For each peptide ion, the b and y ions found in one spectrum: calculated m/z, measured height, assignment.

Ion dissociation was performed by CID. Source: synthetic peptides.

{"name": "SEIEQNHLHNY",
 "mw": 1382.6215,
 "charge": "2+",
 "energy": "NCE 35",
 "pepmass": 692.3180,
 "ions": [[217.082, 42, "b2"], [296.124, 55, "y2"], [330.166, 32, "b3"], [399.188, 8, "y6(2+)"], [433.183, 96, "y3"], [459.209, 42, "b4"], [463.217, 30, "y7(2+)"], [476.230, 10, "b8(2+)"], [527.739, 42, "y8(2+)"], [544.760, 158, "b9(2+)"], [546.267, 63, "y4"], [584.281, 384, "y9(2+)"], [587.267, 86, "b5"], [601.781, 800, "b10(2+)"], [648.802, 30, "y10(2+)"], [683.326, 999, "y5"], [701.310, 3, "b6"], [797.369, 60, "y6"], [838.369, 61, "b7"], [925.427, 82, "y7"], [951.453, 121, "b8"], [1054.470, 117, "y8"], [1088.512, 170, "b9"], [1167.554, 25, "y9"], [1202.555, 3, "b10"]]}

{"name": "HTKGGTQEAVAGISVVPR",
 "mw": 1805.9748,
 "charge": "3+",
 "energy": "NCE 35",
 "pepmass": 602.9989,
 "ions": [[175.119, 9, "y1"], [184.108, 3, "b3(2+)"], [186.124, 4, "y3(2+)"], [239.114, 12, "b2"], [241.130, 4, "b5(2+)"], [272.172, 212, "y2"], [279.174, 21, "y5(2+)"], [291.653, 5, "b6(2+)"], [355.683, 30, "b7(2+)"], [364.227, 7, "y7(2+)"], [367.209, 14, "b3"], [371.240, 581, "y3"], [399.745, 9, "y8(2+)"], [420.204, 45, "b8(2+)"], [424.230, 9, "b4"], [449.279, 23, "y9(2+)"], [455.723, 202, "b9(2+)"], [470.309, 403, "y4"], [481.252, 54, "b5"], [484.798, 22, "y10(2+)"], [505.257, 699, "b10(2+)"], [540.775, 778, "b11(2+)"], [557.341, 658, "y5"], [569.286, 362, "b12(2+)"], [582.299, 119, "b6"], [613.349, 62, "y12(2+)"], [625.828, 369, "b13(2+)"], [669.344, 421, "b14(2+)"], [670.425, 246, "y6"], [692.383, 22, "y14(2+)"], [710.358, 278, "b7"], [718.878, 288, "b15(2+)"], [727.446, 999, "y7"], [768.412, 473, "b16(2+)"], [784.941, 27, "y16(2+)"], [798.483, 724, "y8"], [816.939, 53, "b17(2+)"], [839.401, 64, "b8"], [897.552, 106, "y9"], [910.438, 36, "b9"], [968.589, 31, "y10"], [1009.506, 27, "b10"], [1080.543, 9, "b11"], [1097.631, 5, "y11"], [1137.565, 5, "b12"], [1250.649, 1, "b13"]]}

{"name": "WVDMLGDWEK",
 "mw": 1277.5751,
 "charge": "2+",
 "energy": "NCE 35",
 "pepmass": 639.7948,
 "ions": [[276.155, 16, "y2"], [286.155, 148, "b2"], [317.645, 11, "y5(2+)"], [374.187, 7, "y6(2+)"], [401.182, 89, "b3"], [462.235, 126, "y3"], [497.221, 10, "y8(2+)"], [532.222, 111, "b4"], [577.262, 61, "y4"], [634.283, 170, "y5"], [645.307, 21, "b5"], [702.328, 29, "b6"], [747.367, 174, "y6"], [817.355, 41, "b7"], [878.408, 102, "y7"], [993.435, 999, "y8"], [1003.434, 18, "b8"], [1092.503, 52, "y9"], [1132.477, 72, "b9"]]}

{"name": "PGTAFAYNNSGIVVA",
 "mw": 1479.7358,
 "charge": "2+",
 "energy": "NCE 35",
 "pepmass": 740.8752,
 "ions": [[256.129, 18, "b3"], [288.192, 141, "y3"], [327.166, 128, "b4"], [401.276, 15, "y4"], [458.297, 38, "y5"], [474.235, 322, "b5"], [545.272, 412, "b6"], [545.329, 412, "y6"], [659.372, 106, "y7"], [708.335, 849, "b7"], [773.415, 209, "y8"], [822.378, 163, "b8"], [936.421, 226, "b9"], [936.479, 226, "y9"], [1007.516, 93, "y10"], [1023.453, 56, "b10"], [1080.474, 177, "b11"], [1154.584, 57, "y11"], [1193.559, 999, "b12"], [1225.621, 16, "y12"], [1292.627, 930, "b13"], [1326.669, 1, "y13"]]}

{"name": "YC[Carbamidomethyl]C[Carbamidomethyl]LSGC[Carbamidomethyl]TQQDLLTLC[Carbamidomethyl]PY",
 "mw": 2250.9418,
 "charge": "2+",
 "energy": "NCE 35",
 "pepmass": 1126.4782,
 "ions": [[324.101, 2, "b2"], [439.165, 318, "y3"], [484.132, 3, "b3"], [552.249, 13, "y4"], [597.216, 15, "b4"], [653.296, 94, "y5"], [684.248, 12, "b5"], [741.269, 11, "b6"], [766.380, 43, "y6"], [879.464, 17, "y7"], [901.300, 58, "b7"], [994.491, 21, "y8"], [1130.406, 4, "b9"], [1250.609, 16, "y10"], [1258.465, 33, "b10"], [1351.656, 44, "y11"], [1373.492, 36, "b11"], [1486.576, 76, "b12"], [1511.687, 9, "y12"], [1568.708, 38, "y13"], [1599.660, 289, "b13"], [1655.740, 39, "y14"], [1700.708, 73, "b14"], [1768.824, 4, "y15"], [1813.792, 999, "b15"], [1973.822, 404, "b16"]]}

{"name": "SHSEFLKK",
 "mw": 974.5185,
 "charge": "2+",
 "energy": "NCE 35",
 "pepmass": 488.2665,
 "ions": [[147.113, 112, "y1"], [221.090, 16, "b4(2+)"], [225.098, 613, "b2"], [268.184, 16, "y4(2+)"], [275.208, 93, "y2"], [312.130, 74, "b3"], [332.705, 15, "y5(2+)"], [351.166, 9, "b6(2+)"], [376.221, 16, "y6(2+)"], [388.292, 111, "y3"], [415.214, 66, "b7(2+)"], [441.173, 112, "b4"], [444.751, 294, "y7(2+)"], [535.360, 107, "y4"], [588.241, 134, "b5"], [664.403, 170, "y5"], [701.325, 329, "b6"], [751.435, 999, "y6"], [829.420, 300, "b7"], [888.494, 5, "y7"]]}

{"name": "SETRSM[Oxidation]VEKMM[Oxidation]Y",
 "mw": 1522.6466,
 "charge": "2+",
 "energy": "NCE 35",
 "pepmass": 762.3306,
 "ions": [[217.082, 14, "b2"], [318.130, 4, "b3"], [329.117, 143, "y2"], [404.187, 10, "b7(2+)"], [460.157, 255, "y3"], [468.708, 13, "b8(2+)"], [474.231, 75, "b4"], [482.203, 8, "y7(2+)"], [588.252, 206, "y4"], [598.276, 317, "b10(2+)"], [654.293, 999, "y10(2+)"], [671.794, 580, "b11(2+)"], [708.298, 51, "b6"], [717.295, 186, "y5"], [807.367, 237, "b7"], [816.363, 46, "y6"], [936.409, 347, "b8"], [963.398, 15, "y7"], [1050.430, 36, "y8"], [1064.504, 298, "b9"], [1195.545, 166, "b10"], [1307.579, 8, "y10"]]}